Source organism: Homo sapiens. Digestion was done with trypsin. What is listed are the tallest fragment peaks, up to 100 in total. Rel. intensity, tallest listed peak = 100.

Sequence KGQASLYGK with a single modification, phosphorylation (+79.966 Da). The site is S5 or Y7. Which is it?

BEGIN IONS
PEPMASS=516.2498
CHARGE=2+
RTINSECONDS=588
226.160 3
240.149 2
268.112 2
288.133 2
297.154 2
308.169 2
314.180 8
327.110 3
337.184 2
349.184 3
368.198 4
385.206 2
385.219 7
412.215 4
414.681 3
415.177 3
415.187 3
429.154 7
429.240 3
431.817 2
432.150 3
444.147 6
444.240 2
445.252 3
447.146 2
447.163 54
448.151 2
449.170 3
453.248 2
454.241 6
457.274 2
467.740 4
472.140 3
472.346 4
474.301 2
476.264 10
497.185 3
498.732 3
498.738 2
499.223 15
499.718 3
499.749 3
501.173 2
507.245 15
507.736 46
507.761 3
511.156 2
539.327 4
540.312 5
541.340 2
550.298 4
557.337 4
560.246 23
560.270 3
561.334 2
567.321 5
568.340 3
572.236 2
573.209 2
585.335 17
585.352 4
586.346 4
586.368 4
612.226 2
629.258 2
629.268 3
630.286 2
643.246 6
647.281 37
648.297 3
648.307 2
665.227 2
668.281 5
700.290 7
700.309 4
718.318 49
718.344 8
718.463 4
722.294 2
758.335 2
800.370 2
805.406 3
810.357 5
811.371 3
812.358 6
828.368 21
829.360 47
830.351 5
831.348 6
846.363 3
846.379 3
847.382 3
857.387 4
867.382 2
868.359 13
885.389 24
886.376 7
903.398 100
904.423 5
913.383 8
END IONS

Supporting ion data: y3 at 447.163, y4 at 560.246 and b6 at 585.335. Fit: Y7, not S5. KGQASLY[+79.9663]GK, with Y7 as the site.

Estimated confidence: 99%
Fragment matches:
ion	m/z
y3	447.163
y4	560.246
y5	647.281
y6	718.318
y7	846.379
y8	903.398
b3	314.180
b4	385.219
b6	585.335
b7	828.368
b7++	414.681
b8	885.389
y3-H2O	429.154
y5-H2O	629.268
y6-H2O	700.309
y7-NH3	829.360
y7-NH3++	415.177
y8-NH3	886.376
b3-NH3	297.154
b4-NH3	368.198
b5-H2O	454.241
b6-H2O	567.321
b7-H2O	810.357
b8-H2O	867.382
b8-NH3	868.359
a6	557.337
a7	800.370
a8	857.387
precursor-H2O++	507.245
precursor-NH3++	507.736
SLY[+79.9663]G internal	501.173